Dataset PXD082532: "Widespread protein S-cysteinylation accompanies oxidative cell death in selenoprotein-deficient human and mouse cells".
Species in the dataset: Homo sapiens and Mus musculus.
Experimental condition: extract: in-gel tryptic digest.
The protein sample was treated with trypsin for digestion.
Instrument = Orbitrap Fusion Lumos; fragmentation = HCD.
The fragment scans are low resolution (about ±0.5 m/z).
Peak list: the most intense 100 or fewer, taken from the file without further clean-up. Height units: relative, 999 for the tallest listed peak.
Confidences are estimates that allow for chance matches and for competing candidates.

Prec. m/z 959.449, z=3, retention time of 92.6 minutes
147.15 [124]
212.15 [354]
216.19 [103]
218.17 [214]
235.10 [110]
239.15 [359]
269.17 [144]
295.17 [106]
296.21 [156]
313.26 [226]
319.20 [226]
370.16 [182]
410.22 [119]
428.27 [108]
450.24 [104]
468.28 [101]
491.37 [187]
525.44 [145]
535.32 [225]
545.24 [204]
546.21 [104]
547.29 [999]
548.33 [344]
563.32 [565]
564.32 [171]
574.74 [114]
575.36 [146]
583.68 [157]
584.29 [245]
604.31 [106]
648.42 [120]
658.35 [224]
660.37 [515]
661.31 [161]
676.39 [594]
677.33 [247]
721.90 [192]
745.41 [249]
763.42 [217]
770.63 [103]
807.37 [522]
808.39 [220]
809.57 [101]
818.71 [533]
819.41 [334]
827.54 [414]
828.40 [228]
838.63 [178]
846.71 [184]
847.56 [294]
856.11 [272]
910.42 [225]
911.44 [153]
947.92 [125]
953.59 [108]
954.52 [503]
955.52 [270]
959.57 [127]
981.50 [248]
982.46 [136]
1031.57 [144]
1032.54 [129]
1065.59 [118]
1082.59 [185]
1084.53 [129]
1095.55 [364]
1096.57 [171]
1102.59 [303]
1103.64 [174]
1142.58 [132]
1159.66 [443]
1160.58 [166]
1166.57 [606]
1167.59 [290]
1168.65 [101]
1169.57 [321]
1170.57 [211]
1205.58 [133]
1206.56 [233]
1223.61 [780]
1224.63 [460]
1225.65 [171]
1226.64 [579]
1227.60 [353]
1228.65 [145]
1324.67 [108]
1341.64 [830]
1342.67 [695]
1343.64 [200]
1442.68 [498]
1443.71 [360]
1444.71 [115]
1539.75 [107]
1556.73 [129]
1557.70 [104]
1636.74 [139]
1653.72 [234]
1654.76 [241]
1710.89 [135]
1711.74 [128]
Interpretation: HTGPGILSM(+15.99)ANAGPNTN(+0.98)GSQFFIC(+125.05)TAK
Match confidence: probable, 95%
Other candidates: none
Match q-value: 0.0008; Stretches of unproven order: H1-T2, P4-G5
Fragment ions:
m/z 147.15: y1
m/z 218.17: y2
m/z 239.15: b2
m/z 296.21: b3
m/z 319.20: y3
m/z 450.24: b5
m/z 491.37: b10++
m/z 535.32: a6
m/z 547.29: y4
m/z 548.33: y4 isotope
m/z 563.32: b6
m/z 564.32: b6 isotope
m/z 648.42: a7
m/z 658.35: b7-H2O
m/z 660.37: y5
m/z 661.31: y5 isotope
m/z 676.39: b7
m/z 677.33: b7 isotope
m/z 721.90: y12++
m/z 745.41: b8-H2O
m/z 763.42: b8
m/z 807.37: y6
m/z 808.39: y6 isotope
m/z 827.54: y14++
m/z 856.11: y15++
m/z 910.42: b9
m/z 911.44: b9 isotope
m/z 954.52: y7
m/z 955.52: y7 isotope
m/z 981.50: b10
m/z 982.46: b10 isotope
m/z 1082.59: y8
m/z 1095.55: b11
m/z 1096.57: b11 isotope
m/z 1166.57: b12
m/z 1167.59: b12 isotope
m/z 1169.57: y9
m/z 1170.57: y9 isotope
m/z 1223.61: b13
m/z 1224.63: b13 isotope
m/z 1226.64: y10
m/z 1227.60: y10 isotope
m/z 1341.64: y11
m/z 1342.67: y11 isotope
m/z 1442.68: y12
m/z 1443.71: y12 isotope
m/z 1539.75: y13-NH3
m/z 1556.73: y13
m/z 1557.70: y13 isotope
m/z 1636.74: y14-NH3
m/z 1653.72: y14
m/z 1654.76: y14 isotope
m/z 1710.89: y15
m/z 1711.74: y15 isotope